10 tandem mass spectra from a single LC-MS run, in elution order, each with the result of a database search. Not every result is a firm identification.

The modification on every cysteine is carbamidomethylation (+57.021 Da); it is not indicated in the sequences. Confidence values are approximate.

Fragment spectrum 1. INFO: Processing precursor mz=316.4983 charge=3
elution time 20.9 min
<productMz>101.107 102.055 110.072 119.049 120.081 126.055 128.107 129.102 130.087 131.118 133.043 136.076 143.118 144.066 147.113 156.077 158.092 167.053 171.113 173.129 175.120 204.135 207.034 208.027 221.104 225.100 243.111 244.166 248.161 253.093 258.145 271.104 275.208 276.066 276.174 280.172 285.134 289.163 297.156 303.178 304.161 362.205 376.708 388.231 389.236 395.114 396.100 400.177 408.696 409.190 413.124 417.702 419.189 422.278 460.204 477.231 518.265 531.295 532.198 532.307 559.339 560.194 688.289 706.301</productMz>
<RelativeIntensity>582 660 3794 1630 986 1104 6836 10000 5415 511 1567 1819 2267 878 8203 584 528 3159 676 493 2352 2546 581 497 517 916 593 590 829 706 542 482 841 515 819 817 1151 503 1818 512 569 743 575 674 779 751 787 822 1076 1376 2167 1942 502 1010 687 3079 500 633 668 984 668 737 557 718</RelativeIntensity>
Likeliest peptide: LCDHFKK
P(correct): 0.90
Peak labels: 101.107 is imm(K); 110.072 is imm(H); 120.081 is imm(F); 129.102 is y1-H2O; 130.087 is y1-NH3; 133.043 is imm(C(cam)); 147.113 is y1; 275.208 is y2; 280.172 is y4^2; 408.696 is y6-H2O^2; 409.190 is y6-NH3^2; 413.124 is int CDH; 417.702 is y6^2; 422.278 is y3; 559.339 is y4; 560.194 is int CDHF

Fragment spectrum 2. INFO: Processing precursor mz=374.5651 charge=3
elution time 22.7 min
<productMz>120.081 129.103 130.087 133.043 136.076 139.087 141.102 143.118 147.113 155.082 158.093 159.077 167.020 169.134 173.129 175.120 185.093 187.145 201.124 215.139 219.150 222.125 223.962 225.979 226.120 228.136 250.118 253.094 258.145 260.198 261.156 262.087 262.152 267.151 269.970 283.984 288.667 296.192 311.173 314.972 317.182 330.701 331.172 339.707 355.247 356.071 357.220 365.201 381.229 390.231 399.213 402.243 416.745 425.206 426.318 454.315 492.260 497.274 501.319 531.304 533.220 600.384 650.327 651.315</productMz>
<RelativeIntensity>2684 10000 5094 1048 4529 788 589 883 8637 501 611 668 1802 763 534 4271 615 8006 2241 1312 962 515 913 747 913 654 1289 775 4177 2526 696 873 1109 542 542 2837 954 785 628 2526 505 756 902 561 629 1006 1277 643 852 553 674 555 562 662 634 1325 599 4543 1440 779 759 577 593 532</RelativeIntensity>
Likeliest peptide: RVVVHSTPVK
P(correct): 0.80
Peak labels: 120.081 is b2-NH3^2; 129.103 is y1-H2O; 130.087 is y1-NH3; 147.113 is y1; 219.150 is b4-NH3^2; 296.192 is b5^2; 330.701 is b6-H2O^2; 339.707 is b6^2; 355.247 is b3; 381.229 is b7-H2O^2; 390.231 is b7^2; 426.318 is a4; 454.315 is b4

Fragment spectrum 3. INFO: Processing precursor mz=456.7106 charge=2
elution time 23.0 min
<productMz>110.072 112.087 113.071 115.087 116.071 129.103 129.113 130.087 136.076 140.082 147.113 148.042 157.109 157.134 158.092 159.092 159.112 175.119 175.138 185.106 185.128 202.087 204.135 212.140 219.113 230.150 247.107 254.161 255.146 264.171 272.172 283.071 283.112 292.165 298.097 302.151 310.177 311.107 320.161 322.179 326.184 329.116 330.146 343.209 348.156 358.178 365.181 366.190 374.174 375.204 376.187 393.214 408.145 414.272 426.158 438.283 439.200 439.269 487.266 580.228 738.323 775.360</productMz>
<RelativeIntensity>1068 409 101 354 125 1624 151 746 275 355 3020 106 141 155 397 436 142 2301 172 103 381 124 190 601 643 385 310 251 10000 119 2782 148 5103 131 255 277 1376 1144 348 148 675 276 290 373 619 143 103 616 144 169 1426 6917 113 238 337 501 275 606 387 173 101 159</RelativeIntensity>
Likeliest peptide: HCQPGWK
P(correct): 0.70
Peak labels: 110.072 is imm(H); 129.103 is y1-H2O; 130.087 is y1-NH3; 147.113 is y1; 159.092 is imm(W); 298.097 is b2; 408.145 is b3-H2O; 426.158 is b3; 487.266 is y4; 580.228 is b5; 775.360 is y6

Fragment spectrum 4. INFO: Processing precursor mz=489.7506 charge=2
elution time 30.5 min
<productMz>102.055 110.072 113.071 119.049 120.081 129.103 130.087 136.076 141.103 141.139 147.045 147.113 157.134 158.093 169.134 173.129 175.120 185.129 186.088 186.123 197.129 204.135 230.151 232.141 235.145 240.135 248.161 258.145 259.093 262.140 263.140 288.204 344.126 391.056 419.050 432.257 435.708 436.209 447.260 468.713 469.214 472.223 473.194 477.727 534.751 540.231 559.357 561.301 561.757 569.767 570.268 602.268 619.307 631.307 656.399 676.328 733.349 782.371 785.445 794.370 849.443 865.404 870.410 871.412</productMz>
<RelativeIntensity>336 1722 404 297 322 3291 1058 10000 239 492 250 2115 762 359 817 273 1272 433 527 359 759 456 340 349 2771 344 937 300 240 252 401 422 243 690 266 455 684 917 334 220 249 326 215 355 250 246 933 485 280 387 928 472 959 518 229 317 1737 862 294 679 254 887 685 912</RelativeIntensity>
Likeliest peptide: IAYGDPNTK
P(correct): 0.85
Peak labels: 129.103 is y1-H2O; 130.087 is y1-NH3; 136.076 is imm(Y); 147.113 is y1; 157.134 is a2; 185.129 is b2; 230.151 is y2-H2O; 248.161 is y2; 631.307 is y6; 794.370 is y7; 865.404 is y8
Probable second peptide in the scan: YVANM(ox)HGDESIGR (3+), giving 175.120 is y1; 232.141 is y2; 263.140 is b2; 432.257 is y4; 561.301 is y5; 676.328 is y6; 733.349 is y7; 870.410 is y8

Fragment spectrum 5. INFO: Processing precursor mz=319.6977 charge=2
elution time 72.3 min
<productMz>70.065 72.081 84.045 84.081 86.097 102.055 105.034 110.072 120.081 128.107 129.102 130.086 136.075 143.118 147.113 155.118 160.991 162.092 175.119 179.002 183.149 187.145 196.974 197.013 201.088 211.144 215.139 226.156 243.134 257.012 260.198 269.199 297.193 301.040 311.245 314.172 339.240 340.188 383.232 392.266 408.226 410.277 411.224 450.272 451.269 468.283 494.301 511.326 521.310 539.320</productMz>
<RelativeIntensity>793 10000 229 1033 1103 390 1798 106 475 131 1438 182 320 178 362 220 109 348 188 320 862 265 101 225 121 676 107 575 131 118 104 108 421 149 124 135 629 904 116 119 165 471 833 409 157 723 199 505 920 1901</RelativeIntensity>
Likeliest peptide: unidentified

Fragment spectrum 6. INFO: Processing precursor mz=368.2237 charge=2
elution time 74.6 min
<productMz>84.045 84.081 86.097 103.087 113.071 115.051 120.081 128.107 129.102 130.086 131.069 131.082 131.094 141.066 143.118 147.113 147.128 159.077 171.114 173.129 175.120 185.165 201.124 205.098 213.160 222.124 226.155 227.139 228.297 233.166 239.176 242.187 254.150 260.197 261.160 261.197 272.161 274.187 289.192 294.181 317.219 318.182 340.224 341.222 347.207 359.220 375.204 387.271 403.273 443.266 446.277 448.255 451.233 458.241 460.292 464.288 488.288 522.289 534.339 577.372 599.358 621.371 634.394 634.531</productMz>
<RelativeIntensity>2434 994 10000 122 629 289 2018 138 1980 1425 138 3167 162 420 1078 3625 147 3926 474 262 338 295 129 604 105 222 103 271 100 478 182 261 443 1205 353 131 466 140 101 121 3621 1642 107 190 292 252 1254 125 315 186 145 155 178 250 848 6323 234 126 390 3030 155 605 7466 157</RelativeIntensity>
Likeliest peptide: TGLFGLK
P(correct): 0.95
Peak labels: 84.081 is imm(K-NH3); 86.097 is imm(L/I); 120.081 is imm(F); 129.102 is y1-H2O; 130.086 is y1-NH3; 131.082 is a2; 141.066 is b2-H2O; 143.118 is int GL-CO; 147.113 is y1; 159.077 is b2; 171.114 is int GL; 205.098 is int FG; 233.166 is int LF-CO; 242.187 is y2-H2O; 254.150 is b3-H2O; 260.197 is y2; 261.160 is int LF; 272.161 is b3; 289.192 is y5^2; 317.219 is y3; 318.182 is int GLF; 359.220 is prec-H2O^2; 375.204 is int GLFG; 446.277 is y4-H2O; 458.241 is b5-H2O; 464.288 is y4; 577.372 is y5; 634.394 is y6

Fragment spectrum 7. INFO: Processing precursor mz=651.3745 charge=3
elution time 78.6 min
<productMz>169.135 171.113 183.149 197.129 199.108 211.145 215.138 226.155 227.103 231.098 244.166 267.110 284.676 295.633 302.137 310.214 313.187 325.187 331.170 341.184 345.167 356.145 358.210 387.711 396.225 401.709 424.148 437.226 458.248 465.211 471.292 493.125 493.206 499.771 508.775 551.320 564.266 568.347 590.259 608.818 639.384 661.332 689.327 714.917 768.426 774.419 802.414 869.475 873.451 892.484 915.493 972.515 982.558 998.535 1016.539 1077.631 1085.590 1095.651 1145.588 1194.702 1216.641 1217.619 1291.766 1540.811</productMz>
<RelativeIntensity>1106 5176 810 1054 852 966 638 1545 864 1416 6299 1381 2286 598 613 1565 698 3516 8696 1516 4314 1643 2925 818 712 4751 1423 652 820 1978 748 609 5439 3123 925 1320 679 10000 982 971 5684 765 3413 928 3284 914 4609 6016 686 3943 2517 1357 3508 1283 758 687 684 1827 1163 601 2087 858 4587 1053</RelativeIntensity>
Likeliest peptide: unknown
A peptide near this m/z would explain some peaks: VAPEEHPVLLTEAPLNPK (3+), giving 171.113 is b2; 244.166 is y2; 358.210 is y3; 471.292 is y4; 568.347 is y5; 639.384 is y6; 768.426 is y7; 869.475 is y8; 972.515 is b9; 982.558 is y9; 1194.702 is y11; 1291.766 is y12

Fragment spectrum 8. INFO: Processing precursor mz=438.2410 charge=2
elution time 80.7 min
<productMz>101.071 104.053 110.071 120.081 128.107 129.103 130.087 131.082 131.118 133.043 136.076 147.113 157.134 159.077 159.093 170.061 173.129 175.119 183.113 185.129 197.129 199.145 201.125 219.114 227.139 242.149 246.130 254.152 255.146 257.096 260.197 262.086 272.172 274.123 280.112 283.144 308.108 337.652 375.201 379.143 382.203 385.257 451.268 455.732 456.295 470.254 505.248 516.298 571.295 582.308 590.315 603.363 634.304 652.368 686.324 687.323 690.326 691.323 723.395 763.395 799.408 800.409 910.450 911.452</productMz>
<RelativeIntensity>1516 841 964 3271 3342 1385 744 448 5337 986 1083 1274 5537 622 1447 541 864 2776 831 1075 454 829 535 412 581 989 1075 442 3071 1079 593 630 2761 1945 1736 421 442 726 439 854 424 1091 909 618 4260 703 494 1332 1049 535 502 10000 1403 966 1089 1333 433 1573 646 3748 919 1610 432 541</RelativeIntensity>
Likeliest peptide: unidentified

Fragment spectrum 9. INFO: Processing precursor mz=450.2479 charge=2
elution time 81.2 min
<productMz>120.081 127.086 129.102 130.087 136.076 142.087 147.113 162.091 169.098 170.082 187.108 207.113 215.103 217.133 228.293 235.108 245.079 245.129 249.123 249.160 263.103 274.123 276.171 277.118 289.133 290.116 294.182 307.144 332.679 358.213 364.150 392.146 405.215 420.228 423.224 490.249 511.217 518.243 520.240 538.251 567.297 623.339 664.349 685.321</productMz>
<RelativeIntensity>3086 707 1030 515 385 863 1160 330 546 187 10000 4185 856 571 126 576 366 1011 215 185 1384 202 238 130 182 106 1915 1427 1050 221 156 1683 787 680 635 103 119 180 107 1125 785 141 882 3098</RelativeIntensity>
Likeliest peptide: not identified

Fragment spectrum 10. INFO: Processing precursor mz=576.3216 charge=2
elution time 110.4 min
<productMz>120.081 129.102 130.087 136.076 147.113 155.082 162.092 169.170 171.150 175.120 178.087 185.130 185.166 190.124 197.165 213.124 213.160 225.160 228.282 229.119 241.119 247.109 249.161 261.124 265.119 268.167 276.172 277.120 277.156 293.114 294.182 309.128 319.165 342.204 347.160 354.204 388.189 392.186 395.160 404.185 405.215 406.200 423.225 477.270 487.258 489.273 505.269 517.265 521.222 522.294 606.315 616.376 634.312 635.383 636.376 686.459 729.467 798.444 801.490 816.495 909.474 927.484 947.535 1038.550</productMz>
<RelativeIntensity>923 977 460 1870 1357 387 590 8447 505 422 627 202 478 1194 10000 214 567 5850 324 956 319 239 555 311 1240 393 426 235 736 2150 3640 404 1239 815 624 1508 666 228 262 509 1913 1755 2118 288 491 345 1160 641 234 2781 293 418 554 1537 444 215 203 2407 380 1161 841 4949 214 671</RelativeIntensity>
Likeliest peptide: unidentified

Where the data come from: Sample organism: Bombyx mori. Sample details: material: whole animal; time: pupa, day 3 post-pupation; stage: pupa. Digestion protease: trypsin. Run on Orbitrap Exploris 480, fragmented with HCD.